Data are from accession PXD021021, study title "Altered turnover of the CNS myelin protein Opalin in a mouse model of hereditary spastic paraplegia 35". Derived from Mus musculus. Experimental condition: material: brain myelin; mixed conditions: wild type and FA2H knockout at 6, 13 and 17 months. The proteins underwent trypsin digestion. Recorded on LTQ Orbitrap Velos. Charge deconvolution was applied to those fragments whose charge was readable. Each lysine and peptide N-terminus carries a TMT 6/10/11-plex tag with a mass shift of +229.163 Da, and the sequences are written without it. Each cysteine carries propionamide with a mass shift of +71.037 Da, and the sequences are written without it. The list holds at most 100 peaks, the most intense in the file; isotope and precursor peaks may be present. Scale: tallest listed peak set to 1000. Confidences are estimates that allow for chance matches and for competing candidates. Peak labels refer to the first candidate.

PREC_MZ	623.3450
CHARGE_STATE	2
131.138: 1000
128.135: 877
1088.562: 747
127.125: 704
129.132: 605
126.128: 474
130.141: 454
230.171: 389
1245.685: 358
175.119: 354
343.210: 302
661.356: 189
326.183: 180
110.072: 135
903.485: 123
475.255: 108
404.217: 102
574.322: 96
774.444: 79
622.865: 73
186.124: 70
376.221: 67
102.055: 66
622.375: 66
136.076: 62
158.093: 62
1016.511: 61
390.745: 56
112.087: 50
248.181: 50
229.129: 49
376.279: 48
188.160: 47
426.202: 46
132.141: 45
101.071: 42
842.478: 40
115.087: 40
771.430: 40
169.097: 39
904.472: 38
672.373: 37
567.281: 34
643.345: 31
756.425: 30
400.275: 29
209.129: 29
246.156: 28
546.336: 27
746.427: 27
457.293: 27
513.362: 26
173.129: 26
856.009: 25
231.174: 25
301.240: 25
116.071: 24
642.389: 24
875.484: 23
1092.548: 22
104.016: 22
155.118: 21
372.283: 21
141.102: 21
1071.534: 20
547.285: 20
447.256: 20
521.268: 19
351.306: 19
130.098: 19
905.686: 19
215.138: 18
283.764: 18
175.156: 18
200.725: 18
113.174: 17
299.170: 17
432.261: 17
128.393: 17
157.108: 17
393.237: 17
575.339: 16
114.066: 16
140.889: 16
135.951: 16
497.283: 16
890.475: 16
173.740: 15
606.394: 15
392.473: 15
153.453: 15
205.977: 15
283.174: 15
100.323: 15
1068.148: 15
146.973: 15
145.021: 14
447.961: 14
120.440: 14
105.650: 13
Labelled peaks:
imm. E: 102.055
imm. R-NH3: 112.087
reporter: 126.128
reporter: 127.125
reporter: 128.135
reporter: 129.132
reporter: 130.141
reporter: 131.138
reporter isotope: 132.141
y1-H2O: 157.108
y1-NH3: 158.093
y1: 175.119
y2-NH3: 229.129
intact tag: 230.171
intact tag isotope: 231.174
y2: 246.156
y3-NH3: 326.183
y3: 343.210
a1: 376.221
b1: 404.217
a2: 447.256
b2: 475.255
b3: 574.322
b4-H2O: 643.345
b4: 661.356
y6: 672.373
b5-H2O: 756.425
y7: 771.430
b5: 774.444
y8: 842.478
a6: 875.484
b6: 903.485
prec: 1245.685
Ranking:
  CAVSLEPAR: 99%
PTMs: only the fixed ones
Formula: C50[13C]4H93N14[15N]O16S
Matched intensity: 73%
Bonds covered: 8 of 8
From protein: Ceramide kinase (Cerk, Q8K4Q7)
Location: 21-29
Neutral mass: 1244.675 Da
Stretches of unproven order: none